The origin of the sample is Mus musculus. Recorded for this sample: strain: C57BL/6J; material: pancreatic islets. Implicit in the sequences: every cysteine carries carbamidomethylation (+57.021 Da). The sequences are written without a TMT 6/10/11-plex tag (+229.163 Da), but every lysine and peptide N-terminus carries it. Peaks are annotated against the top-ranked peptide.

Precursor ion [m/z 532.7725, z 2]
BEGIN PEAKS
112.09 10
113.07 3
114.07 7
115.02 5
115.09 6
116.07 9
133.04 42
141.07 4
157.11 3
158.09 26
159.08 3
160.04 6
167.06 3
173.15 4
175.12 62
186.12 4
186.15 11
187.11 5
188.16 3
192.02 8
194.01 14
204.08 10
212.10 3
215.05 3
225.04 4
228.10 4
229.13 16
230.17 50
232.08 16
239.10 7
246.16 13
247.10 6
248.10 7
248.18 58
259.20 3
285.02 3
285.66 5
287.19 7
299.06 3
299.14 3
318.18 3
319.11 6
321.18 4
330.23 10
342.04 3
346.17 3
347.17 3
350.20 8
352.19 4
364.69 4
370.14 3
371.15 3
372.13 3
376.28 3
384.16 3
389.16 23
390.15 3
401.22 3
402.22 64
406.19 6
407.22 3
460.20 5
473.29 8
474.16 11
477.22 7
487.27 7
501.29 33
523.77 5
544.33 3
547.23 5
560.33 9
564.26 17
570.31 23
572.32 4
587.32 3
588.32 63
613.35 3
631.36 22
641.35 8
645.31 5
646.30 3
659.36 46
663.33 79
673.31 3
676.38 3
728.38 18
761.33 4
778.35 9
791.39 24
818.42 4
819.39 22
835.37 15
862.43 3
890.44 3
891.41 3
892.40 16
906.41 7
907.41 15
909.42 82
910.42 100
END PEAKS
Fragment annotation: R-NH3 immonium 112.09, C(cam) immonium 133.04, internal-SA-H2O 141.07, y1-H2O 157.11, y1-NH3 158.09, internal-SA 159.08, y1 175.12, internal-VS 187.11, internal-AC-CO 204.08, y2-NH3 229.13, tag ion 230.17, internal-AC 232.08, y2 246.16, a1 259.20, b1 287.19, internal-SAC 319.11, y3-NH3 389.16, internal-SACA 390.15, b2 402.22, y3 406.19, y4-NH3 460.20, a3 473.29, y4 477.22, b3 501.29, parent-H2O++ 523.77, y5-NH3 547.23, a4 560.33, y5 564.26, b4-H2O 570.31, b4 588.32, a5 631.36, b5-H2O 641.35, y6-H2O 645.31, y6-NH3 646.30, b5 659.36, y6 663.33, y7-NH3 761.33, y7 778.35, a6 791.39, b6 819.39
Ranking:
- GN[Deamidated]VSACAR (prob. 99%)
PTMs: deamidation on N2
Monoisotopic mass: 1063.5283 Da
Precursor mass error: +2.0 ppm
Share of listed intensity explained: 58%
Cleavages seen: 7 of 7
Protein: Torsin-1A (Tor1a, Q9ER39)
Location: 158-165
Organism: Mus musculus